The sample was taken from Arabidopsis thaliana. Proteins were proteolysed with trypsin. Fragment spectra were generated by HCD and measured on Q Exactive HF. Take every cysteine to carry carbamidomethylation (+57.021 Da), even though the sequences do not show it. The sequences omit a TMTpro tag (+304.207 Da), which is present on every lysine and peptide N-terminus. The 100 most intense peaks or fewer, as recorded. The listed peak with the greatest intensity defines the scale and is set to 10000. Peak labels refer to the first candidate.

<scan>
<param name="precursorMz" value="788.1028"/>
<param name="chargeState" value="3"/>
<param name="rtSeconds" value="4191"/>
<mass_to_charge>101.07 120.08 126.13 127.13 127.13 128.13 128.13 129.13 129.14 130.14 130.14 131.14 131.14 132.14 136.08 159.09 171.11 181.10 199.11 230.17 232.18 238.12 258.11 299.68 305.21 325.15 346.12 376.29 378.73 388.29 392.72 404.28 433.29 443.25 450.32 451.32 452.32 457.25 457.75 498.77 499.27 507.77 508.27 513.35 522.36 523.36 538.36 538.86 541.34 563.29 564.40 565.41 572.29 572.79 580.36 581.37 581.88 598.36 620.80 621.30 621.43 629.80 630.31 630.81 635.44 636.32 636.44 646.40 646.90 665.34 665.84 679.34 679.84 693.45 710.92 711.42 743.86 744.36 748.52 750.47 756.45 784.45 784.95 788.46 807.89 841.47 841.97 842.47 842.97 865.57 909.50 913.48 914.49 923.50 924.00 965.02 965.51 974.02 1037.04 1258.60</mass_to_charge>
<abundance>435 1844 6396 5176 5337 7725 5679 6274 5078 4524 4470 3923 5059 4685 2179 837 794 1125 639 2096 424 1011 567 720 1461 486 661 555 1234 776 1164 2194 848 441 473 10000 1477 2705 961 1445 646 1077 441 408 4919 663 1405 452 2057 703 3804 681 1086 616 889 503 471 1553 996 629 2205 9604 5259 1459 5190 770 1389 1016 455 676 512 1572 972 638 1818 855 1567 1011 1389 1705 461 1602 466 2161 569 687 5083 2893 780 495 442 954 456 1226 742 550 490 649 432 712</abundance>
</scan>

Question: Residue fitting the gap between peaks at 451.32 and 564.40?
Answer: gap=113.08; residue=leucine or isoleucine (L/I); residue mass=113.08

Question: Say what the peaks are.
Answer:
- 451.32: y1 +K
- 564.40: y2 +I
- 635.44: y3 +A
- 748.52: y4 +I
- 404.28: b1 +V
- 541.34: b2 +H
- 598.36: b3 +G
- 299.68: b3++
- 392.72: b4++ +W
- 913.48: b5 +E
- 457.25: b5++
- 507.77: b6++ +T
- 572.29: b7++ +E
- 1258.60: b8 +D
- 629.80: b8++
- 679.34: b9++ +V
- 743.86: b10++ +E
- 807.89: b11++ +Q
- 498.77: b6-H2O++
- 563.29: b7-H2O++
- 620.80: b8-H2O++
- 376.29: a1
- 513.35: a2
- 258.11: internal-EQ
- 346.12: internal-TED
- 101.07: imm Q
- 159.09: imm W
- 305.21: whole tag
- 126.13: reporter ion
- 127.13: reporter ion
- 127.13: reporter ion
- 128.13: reporter ion
- 128.13: reporter ion
- 129.13: reporter ion
- 129.14: reporter ion
- 130.14: reporter ion
- 130.14: reporter ion
- 131.14: reporter ion
- 131.14: reporter ion
- 132.14: reporter ion
- 452.32: y1 13C
- 457.75: b5++ 13C
- 499.27: b6-H2O++ 13C
- 508.27: b6++ 13C
- 565.41: y2 13C
- 572.79: b7++ 13C
- 621.30: b8-H2O++ 13C
- 630.31: b8++ 13C
- 630.81: b8++ 13C2
- 636.44: y3 13C
- 679.84: b9++ 13C
- 744.36: b10++ 13C
- 914.49: b5 13C

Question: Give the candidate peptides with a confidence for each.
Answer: {"VHGWETEDVEQIAIK": "99%"}